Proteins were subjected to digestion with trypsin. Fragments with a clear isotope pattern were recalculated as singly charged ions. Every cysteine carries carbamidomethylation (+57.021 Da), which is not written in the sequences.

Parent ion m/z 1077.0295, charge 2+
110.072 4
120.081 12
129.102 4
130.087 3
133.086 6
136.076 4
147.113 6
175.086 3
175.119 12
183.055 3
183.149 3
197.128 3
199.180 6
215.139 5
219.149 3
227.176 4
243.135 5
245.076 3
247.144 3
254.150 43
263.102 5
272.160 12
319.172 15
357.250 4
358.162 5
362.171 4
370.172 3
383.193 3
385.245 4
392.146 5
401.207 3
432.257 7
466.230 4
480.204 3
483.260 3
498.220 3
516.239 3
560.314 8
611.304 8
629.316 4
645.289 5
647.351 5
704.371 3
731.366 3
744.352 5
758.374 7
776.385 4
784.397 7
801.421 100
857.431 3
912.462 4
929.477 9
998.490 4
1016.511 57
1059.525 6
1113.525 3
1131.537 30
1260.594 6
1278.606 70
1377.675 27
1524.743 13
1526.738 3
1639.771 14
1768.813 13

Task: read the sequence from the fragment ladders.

The precursor is at m/z 1077.0295, its charge is 2+, and its neutral mass is 2152.044 Da.

y series read C-terminus first; origin at water plus a proton (19.018):
y1 175.119: +156.101 = R
y3 319.172: +144.053 = a gap, perhaps G + S
y4 432.257: +113.085 = L/I
y 560.314: +128.057 = a gap, perhaps Q, or A + G
y 647.351: +87.037 = S
y 704.371: +57.020 = G
y 801.421: +97.050 = P
y 929.477: +128.056 = Q
y 1016.511: +87.034 = S
y 1131.537: +115.026 = D
y 1278.606: +147.069 = F
y 1377.675: +99.069 = V
y 1524.743: +147.068 = F
y 1639.771: +115.028 = D
y 1768.813: +129.042 = E
What is left from the last y ion to MH+: 384.24 = an unassigned stretch

b ladder, read from the N-terminal end, beginning with a proton (1.007):
b 272.160: +271.153 = an unassigned stretch
b 385.245: +113.085 = L/I
b 629.316: +244.071 = a gap, perhaps D + E, or M(+15.99) + P
b 776.385: +147.069 = F

Result: <271.153>LEDFVFDSQPGS<128.057>L<144.053>R, incomplete where a mass is shown. I and L are not distinguished.

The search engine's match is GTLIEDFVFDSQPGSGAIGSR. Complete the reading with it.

271.153 Da is GTL, whose residues add up to 271.153.
128.057 Da is GA, whose residues add up to 128.059.
144.053 Da is GS, whose residues add up to 144.053.
Its calculated mass is 2152.044 Da, and the precursor gives 2152.044.

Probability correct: 99%
Fragment matches: 175.12 = y1+ | 319.17 = y3+ | 432.26 = y4+ | 560.31 = y6+ | 647.35 = y7+ | 704.37 = y8+ | 801.42 = y9+ | 929.48 = y10+ | 1016.51 = y11+ | 1131.54 = y12+ | 1278.61 = y13+ | 1377.68 = y14+ | 1524.74 = y15+ | 1639.77 = y16+ | 1768.81 = y17+ | 272.16 = b3+ | 385.25 = b4+ | 629.32 = b6+ | 776.39 = b7+ | 784.40 = y9-NH3+ | 912.46 = y10-NH3+ | 1113.53 = y12-H2O+ | 1260.59 = y13-H2O+ | 254.15 = b3-H2O+ | 611.30 = b6-H2O+ | 758.37 = b7-H2O+ | 357.25 = a4+ | 197.13 = internal TL-H2O | 199.18 = internal LI-CO | 215.14 = internal TL | 219.15 = internal FV-CO | 227.18 = internal LI | 243.14 = internal IE | 245.08 = internal ED | 247.14 = internal FV | 263.10 = internal DF | 358.16 = internal IED | 362.17 = internal DFV | 370.17 = internal SQPG | 392.15 = internal EDF | 120.08 = immonium F